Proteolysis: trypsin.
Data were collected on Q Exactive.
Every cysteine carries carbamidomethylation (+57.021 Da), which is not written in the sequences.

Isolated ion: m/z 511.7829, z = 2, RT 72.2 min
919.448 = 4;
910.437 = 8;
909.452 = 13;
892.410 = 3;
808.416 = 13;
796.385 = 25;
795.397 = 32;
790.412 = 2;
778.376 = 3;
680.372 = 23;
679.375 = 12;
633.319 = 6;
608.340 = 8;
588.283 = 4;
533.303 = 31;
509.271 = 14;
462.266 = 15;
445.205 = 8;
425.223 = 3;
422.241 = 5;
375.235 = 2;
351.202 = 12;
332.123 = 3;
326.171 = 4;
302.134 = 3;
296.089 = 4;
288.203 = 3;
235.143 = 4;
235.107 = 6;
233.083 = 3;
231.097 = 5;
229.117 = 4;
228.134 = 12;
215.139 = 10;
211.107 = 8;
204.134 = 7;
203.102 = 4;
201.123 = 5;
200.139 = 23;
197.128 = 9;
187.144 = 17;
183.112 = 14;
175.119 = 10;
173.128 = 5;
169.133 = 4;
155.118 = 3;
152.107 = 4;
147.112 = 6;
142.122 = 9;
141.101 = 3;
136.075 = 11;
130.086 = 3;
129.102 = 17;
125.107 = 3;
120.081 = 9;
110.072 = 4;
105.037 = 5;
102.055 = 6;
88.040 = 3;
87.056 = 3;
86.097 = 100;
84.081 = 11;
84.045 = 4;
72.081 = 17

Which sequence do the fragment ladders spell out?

Neutral mass 1021.551 Da (precursor m/z 511.7829, 2+).

Here is the y series, read from the C-terminus and starting from water plus a proton (19.018):
y1 147.112: +128.094 = K
y2 204.134: +57.022 = G
y3 351.202: +147.068 = F
y4 422.241: +71.039 = A
y5 509.271: +87.030 = S
y6 608.340: +99.069 = V
y7 679.375: +71.035 = A
y8 808.416: +129.041 = E
From the last y ion to the intact peptide (MH+): 214.14 = a gap that could be L/I + T

From these steps alone: {214.14}EAVSAFGK.

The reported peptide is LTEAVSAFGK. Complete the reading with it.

214.14: LT, 214.132 by calculation
The whole peptide comes to 1021.544 Da, against 1021.551 measured.

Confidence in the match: 90%
Peak annotations: 86.097: imm L/I, 129.102: y_1-H2O, 72.081: imm V, 187.144: a_2, 509.271: y_5, 808.416: y_8, 679.375: y_7, 351.202: y_3, 84.081: imm K-NH3, 215.139: b_2, 120.081: imm F, 197.128: b_2-H2O, 608.340: y_6, 204.134: y_2, 147.112: y_1, 102.055: imm E, 422.241: y_4, 231.097: int(TE), 326.171: b_3-H2O, 203.102: int(TE-CO), 84.045: imm E-H2O, 130.086: y_1-NH3, 302.134: int(TEA), 790.412: y_8-H2O
Apparently also in the isolation window: LNDFASTVR/2 at m/z 511.76, with 175.119: y_1, 228.134: b_2, 375.235: y_3, 462.266: y_4, 533.303: y_5, 680.372: y_6, 795.397: y_7